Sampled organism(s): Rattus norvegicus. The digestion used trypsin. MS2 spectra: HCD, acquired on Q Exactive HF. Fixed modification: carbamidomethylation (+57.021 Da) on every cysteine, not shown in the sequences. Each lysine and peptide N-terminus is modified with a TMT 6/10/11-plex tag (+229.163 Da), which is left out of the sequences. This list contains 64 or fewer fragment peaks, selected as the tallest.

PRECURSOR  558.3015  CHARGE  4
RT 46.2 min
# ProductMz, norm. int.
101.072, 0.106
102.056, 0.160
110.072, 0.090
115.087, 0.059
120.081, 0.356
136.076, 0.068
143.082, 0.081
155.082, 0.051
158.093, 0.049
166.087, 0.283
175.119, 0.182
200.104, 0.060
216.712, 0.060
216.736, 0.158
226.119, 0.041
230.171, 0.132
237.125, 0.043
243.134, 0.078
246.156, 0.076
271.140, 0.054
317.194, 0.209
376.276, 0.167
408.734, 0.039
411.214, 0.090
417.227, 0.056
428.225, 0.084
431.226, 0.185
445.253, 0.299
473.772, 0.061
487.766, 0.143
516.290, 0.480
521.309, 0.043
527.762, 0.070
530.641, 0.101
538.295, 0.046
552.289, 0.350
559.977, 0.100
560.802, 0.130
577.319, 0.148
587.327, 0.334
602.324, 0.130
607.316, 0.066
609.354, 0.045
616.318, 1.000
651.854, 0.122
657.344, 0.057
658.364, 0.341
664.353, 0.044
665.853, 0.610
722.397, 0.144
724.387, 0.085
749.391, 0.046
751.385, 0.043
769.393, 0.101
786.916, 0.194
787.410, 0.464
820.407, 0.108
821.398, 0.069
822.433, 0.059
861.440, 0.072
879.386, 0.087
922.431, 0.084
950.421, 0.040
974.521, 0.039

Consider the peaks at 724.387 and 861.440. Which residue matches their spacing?
The step is 137.053; histidine (H) has residue mass 137.059 and matches it.

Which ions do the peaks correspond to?
175.119: y1, 246.156: y2, 317.194: y3, 445.253: y4, 516.290: y5, 587.327: y6, 658.364: y7, 787.410: y8, 609.354: b3, 724.387: b4, 861.440: b5, 431.226: b5++, 974.521: b6, 487.766: b6++, 552.289: b7++, 616.318: b8++, 411.214: b8+++, 665.853: b9++, 722.397: b10++, 786.916: b11++, 822.433: b12++, 158.093: y1-NH3, 428.225: y4-NH3, 769.393: y8-H2O, 607.316: b8-H2O++, 657.344: b9-NH3++, 115.087: AA-CO internal, 143.082: AA internal, 200.104: AQ internal, 243.134: LE internal, 271.140: AAQ internal, 101.072: imm. Q, 102.056: imm. E, 110.072: imm. H, 230.171: tag ion

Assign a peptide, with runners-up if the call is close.
- LHEDHLEQVLEAAAQAAR - 99%

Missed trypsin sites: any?
Missed cleavages: none.